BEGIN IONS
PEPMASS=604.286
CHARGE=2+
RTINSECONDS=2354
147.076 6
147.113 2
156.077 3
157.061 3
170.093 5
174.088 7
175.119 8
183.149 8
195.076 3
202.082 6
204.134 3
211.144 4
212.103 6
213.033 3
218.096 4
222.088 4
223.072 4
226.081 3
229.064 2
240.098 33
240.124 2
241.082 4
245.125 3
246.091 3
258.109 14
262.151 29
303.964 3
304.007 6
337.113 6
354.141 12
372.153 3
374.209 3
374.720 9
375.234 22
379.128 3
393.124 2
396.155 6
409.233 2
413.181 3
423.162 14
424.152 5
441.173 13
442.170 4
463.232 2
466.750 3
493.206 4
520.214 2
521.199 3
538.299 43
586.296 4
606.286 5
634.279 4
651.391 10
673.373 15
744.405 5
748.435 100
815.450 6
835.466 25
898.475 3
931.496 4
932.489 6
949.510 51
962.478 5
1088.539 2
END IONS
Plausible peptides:
1. NMM(ox)AAPLMQGK, probability 90%
Molecular formula: C49H86N14O15S3
Calculated monoisotopic mass: 1206.5559 Da
Explained intensity: 9%
Bond coverage: 7 of 10
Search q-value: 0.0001
Organism: Danio rerio
Residues the ladder does not order: N1-M2, P6-L7, M8-Q9
Ion assignments: 147.113: y1 | 204.134: y2 | 218.096: a2 | 229.064: b2-NH3 | 246.091: b2 | 393.124: b3 | 463.232: y4 | 673.373: y6 | 744.405: y7 | 815.450: y8 | 898.475: y9-CH4SO | 962.478: y9
Apparently also in the isolation window: EQNSPIYISR, 2+, precursor 603.81. Ions: 175.119: y1 | 258.109: b2 | 262.151: y2 | 372.153: b3 | 375.234: y3 | 538.299: y4 | 748.435: y6 | 835.466: y7 | 949.510: y8

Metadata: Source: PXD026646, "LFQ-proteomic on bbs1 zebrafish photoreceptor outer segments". Sample origin: Danio rerio. Experimental condition: material: photoreceptor outer segments (retina); genotype: bbs1 knockout; time: adult, 5 months; extract: sucrose gradient enriched outer segments. Proteolysis was carried out with trypsin. Recorded with HCD fragmentation (instrument: Q Exactive HF).